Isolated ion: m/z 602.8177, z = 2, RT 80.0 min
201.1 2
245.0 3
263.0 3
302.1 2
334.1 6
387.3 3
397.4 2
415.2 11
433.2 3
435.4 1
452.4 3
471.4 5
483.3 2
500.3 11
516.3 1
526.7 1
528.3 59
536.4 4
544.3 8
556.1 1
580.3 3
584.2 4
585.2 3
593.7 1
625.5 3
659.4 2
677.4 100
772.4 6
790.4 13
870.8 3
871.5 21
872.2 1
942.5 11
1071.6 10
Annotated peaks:
m/z 263.0: y2 +ED
m/z 334.1: y3 +A
m/z 433.2: y4 +V
m/z 580.3: y5 +F
m/z 677.4: y6 +P
m/z 790.4: y7 +L
m/z 302.1: b3 +IMG
m/z 415.2: b4 +L
m/z 528.3: b5 +L
m/z 625.5: b6 +P
m/z 871.5: b8 +FV
m/z 1071.6: b10 +AE
m/z 659.4: y6-18
m/z 387.3: a4
m/z 500.3: a5
m/z 942.5: b9 or y9-18
ID: IMGLLPFVAED, almost certain, 99%
Elemental formula: C56H89N11O16S | Theoretical neutral mass: 1203.6209 Da | Mass error: -0.1 ppm | Bond coverage: 8 of 10 | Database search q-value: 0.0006 | Stretches of unproven order: I1-G3

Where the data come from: Protein cleavage by trypsin. Tandem mass spectra were obtained on LTQ Orbitrap Velos by means of CID fragmentation. MS2 resolution: low (0.5 m/z tolerance).